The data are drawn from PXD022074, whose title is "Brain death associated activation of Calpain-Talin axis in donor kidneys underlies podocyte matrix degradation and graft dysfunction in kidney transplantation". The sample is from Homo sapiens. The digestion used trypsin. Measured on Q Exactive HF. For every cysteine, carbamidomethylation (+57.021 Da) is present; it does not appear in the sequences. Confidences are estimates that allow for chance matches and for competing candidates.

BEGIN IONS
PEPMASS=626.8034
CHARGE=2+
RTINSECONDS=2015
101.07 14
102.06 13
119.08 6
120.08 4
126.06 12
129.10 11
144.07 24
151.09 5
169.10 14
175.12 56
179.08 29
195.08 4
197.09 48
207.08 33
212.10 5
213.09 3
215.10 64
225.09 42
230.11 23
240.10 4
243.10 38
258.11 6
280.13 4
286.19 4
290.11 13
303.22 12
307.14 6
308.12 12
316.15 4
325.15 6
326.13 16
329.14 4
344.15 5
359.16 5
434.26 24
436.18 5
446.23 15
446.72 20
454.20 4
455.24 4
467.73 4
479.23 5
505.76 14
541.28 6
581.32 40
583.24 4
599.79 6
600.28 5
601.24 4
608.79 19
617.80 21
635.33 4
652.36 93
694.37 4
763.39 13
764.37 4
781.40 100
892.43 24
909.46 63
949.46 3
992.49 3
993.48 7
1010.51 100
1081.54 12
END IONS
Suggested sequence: [Acetyl]-EATQEAFMKR
Assignment confidence: probable
Chemical formula: C53H85N15O18S | Explained intensity: 77% | Protein: Fructose-bisphosphate aldolase B (ALDOB, P05062) | Protein's organism: Homo sapiens | Precursor neutral mass: 1251.592 Da | Order not shown by the fragments: none
Peak labels: 175.12 -> y1; 303.22 -> y2; 434.26 -> y3; 581.32 -> y4; 652.36 -> y5; 781.40 -> y6; 909.46 -> y7; 455.24 -> y7(2+); 1010.51 -> y8; 505.76 -> y8(2+); 541.28 -> y9(2+); 243.10 -> b2; 344.15 -> b3; 601.24 -> b5; 286.19 -> y2-17; 635.33 -> y5-17; 763.39 -> y6-18; 764.37 -> y6-17; 892.43 -> y7-17; 446.23 -> y7-18(2+); 446.72 -> y7-17(2+); 993.48 -> y8-17; 225.09 -> b2-18; 326.13 -> b3-18; 454.20 -> b4-18; 583.24 -> b5-18; 144.07 -> a1; 215.10 -> a2; 316.15 -> a3; 617.80 -> precursor-18(2+); 212.10 -> int(TQ-18); 230.11 -> int(TQ); 240.10 -> int(QE-18); 258.11 -> int(QE); 329.14 -> int(QEA); 359.16 -> int(TQE); 101.07 -> Imm-Q; 102.06 -> Imm-E; 120.08 -> Imm-F